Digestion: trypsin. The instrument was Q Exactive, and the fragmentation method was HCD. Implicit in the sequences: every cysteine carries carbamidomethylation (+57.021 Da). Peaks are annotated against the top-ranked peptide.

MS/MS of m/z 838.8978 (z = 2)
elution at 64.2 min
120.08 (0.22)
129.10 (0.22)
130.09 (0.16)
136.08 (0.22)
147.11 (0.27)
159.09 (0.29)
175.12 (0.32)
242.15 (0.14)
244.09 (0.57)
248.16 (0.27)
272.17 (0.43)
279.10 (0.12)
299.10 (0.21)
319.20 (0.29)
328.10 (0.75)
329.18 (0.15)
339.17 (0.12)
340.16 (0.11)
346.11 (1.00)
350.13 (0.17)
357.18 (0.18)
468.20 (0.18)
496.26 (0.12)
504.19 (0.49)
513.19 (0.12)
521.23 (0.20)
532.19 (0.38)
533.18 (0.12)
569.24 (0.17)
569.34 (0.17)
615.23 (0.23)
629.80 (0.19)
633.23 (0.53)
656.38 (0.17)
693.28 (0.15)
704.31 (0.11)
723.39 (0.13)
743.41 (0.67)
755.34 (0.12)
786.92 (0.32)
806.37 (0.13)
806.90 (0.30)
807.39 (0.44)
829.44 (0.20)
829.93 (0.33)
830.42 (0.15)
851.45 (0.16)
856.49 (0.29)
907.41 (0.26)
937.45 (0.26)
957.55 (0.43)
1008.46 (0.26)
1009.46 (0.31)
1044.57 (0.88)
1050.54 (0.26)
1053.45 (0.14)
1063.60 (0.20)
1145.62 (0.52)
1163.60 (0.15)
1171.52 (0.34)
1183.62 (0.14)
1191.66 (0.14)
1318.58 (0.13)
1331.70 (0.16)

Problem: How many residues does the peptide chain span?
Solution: 15 residues long.

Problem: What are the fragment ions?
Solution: y1-H2O 129.10; y1-NH3 130.09; y1 147.11; imm. W 159.09; y2 248.16; y3 319.20; b3-H2O 328.10; b3 346.11; a4 504.19; b4 532.19; y5 569.34; b5-H2O 615.23; b5 633.23; y6 656.38; y7 743.41; prec-CH4SO++ 806.90; prec-CH4SO++ isotope 807.39; y8 856.49; y10 1044.57; y11 1145.62; y12 1331.70

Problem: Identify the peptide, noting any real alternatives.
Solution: [Gln->pyro-Glu]-QSM[Oxidation]WTSTISSHLATK
How sure: 99%

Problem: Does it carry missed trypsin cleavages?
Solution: Zero.

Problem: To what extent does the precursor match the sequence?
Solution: Compared with the calculated m/z (838.9011), the error amounts to -3.9 ppm.

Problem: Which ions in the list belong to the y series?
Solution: y1, y2, y3, y5, y6, y7, y8, y10, y11 and y12.